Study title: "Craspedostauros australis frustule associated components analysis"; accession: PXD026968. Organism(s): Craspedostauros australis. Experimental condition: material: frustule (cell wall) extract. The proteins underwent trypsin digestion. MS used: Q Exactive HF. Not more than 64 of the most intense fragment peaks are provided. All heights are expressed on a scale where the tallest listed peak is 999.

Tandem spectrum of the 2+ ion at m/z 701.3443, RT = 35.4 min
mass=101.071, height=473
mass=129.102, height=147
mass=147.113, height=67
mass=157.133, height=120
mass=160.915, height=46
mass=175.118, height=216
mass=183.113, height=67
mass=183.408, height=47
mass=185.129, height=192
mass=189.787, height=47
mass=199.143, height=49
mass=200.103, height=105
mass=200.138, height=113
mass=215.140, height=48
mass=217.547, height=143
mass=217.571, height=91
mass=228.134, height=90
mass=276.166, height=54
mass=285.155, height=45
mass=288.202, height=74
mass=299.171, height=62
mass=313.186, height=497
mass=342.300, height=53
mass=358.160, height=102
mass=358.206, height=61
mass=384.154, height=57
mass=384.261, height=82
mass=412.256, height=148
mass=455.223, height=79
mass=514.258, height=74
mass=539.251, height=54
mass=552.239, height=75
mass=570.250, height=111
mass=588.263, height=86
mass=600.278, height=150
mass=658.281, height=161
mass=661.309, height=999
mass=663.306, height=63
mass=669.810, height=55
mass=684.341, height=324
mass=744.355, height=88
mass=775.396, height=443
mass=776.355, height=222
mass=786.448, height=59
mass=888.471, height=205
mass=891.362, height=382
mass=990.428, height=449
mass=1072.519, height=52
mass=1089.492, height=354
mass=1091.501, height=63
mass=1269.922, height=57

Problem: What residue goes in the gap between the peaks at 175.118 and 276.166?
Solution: They sit 101.048 apart, and that matches threonine (T) (residue mass 101.048).

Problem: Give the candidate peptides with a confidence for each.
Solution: LAQVVDDPQC[Carbamidomethyl]TR
ID confidence: confident, 99%

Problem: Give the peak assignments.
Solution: 101.071 -> Imm-Q, 157.133 -> a2, 175.118 -> y1, 185.129 -> b2, 199.143 -> internal VV, 200.103 -> internal AQ, 200.138 -> internal QV-28, 228.134 -> internal QV, 276.166 -> y2, 299.171 -> internal AQV, 313.186 -> b3, 384.261 -> a4, 412.256 -> b4, 600.278 -> y10-18^2, 661.309 -> y5, 891.362 -> y7, 990.428 -> y8, 1089.492 -> y9

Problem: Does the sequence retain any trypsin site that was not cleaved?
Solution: None present.

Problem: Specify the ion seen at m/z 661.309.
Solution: That's y5 at m/z 661.309, in other words the last 5 residues (PQCTR), charge 1+.